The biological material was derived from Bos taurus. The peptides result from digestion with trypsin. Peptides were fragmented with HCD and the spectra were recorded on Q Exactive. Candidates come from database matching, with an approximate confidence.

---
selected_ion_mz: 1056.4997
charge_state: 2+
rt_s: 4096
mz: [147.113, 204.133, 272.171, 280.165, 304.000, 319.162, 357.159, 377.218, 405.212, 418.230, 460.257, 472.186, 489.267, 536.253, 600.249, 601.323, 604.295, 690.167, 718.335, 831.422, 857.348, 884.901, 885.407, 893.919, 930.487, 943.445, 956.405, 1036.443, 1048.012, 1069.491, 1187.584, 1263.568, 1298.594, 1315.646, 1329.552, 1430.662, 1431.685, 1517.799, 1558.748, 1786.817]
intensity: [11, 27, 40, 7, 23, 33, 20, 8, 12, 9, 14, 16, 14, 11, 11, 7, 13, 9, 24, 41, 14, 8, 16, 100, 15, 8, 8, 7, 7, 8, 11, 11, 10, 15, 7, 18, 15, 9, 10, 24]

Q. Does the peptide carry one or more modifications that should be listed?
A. No reportable modification.

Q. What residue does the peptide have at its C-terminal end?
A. The residue is lysine (K).

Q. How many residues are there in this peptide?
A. Its length is 19 residues.

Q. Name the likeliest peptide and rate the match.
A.
- EPVPMQDQEQVLNDAVDGK | 99%

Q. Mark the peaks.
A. 893.919 -> y16^2, 831.422 -> y8, 319.162 -> y3, 204.133 -> y2, 718.335 -> y7, 1786.817 -> y16, 357.159 -> int. PMQ, 1430.662 -> y13, 472.186 -> int. PMQD, 885.407 -> y16-17^2, 930.487 -> y9, 1315.646 -> y12, 489.267 -> y5, 604.295 -> y6, 405.212 -> b4-18, 1187.584 -> y11, 147.113 -> y1, 1263.568 -> b11-18, 536.253 -> b5-18, 1558.748 -> y14, 418.230 -> y4, 943.445 -> y17^2, 884.901 -> y16-18^2, 1036.443 -> b9-18

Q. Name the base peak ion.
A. The ion observed at m/z 893.919 is y16^2. It represents the last 16 residues (PMQDQEQVLNDAVDGK), charge 2+.

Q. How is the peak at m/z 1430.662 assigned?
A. For m/z 1430.662, the assignment is y13: the last 13 residues (DQEQVLNDAVDGK), charge 1+.

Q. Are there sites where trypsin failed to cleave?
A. Missed cleavages: none.